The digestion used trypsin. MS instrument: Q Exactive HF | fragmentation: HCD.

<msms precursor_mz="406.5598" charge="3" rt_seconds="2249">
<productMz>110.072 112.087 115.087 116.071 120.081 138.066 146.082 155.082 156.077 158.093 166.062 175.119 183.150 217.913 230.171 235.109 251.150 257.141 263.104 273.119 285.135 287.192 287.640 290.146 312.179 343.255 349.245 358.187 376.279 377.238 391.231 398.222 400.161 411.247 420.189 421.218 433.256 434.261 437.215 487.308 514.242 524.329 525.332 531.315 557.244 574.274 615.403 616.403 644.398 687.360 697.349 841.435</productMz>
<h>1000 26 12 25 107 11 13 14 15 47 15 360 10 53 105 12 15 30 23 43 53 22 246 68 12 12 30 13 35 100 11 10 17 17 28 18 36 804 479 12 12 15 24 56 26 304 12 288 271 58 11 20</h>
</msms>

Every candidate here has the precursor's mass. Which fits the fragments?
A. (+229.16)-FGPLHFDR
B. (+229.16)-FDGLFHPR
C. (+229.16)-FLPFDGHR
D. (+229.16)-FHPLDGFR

A

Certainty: 0.99
Peak labels: 110.072 immonium H, 434.261 b2, 437.215 y3, 175.119 y1, 574.274 y4, 616.403 a4, 644.398 b4, 287.640 y4++, 120.081 immonium F, 230.171 cleaved tag, 377.238 b1, 290.146 y2, 687.360 y5, 531.315 b3, 285.135 int(HF), 158.093 y1-NH3, 273.119 y2-NH3, 349.245 a1, 257.141 int(HF-CO), 420.189 y3-NH3, 557.244 y4-NH3, 112.087 immonium R-NH3, 263.104 int(FD), 841.435 y7, 421.218 y7++, 400.161 int(HFD), 251.150 int(LH), 155.082 int(GP), 235.109 int(FD-CO), 391.231 b5++, 398.222 int(LHF)